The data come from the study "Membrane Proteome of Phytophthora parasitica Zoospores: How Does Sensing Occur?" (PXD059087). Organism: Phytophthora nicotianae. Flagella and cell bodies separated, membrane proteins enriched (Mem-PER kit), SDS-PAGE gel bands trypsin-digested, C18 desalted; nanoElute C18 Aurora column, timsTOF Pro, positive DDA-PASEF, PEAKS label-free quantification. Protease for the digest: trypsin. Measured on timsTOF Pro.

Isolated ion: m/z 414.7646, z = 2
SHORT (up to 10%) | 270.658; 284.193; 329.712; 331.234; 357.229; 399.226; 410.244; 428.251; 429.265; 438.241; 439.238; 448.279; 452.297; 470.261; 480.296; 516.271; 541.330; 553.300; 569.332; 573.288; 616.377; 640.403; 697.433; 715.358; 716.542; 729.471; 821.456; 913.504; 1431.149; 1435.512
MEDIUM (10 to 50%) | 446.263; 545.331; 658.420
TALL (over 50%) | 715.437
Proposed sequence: LGLVDALK (prob. 99%)
Formula: C38H69N9O11 | Precursor mass error: +3.6 ppm | Organism: Phytophthora nicotianae | Observed mass: 827.515 Da
Annotation: y6^2+ (329.712); y3 (331.234); int LVDA (399.226); y4-18 (428.251); y4 (446.263); y5 (545.331); b6 (569.332); y6-18 (640.403); y6 (658.420); y7-18 (697.433); y7 (715.437)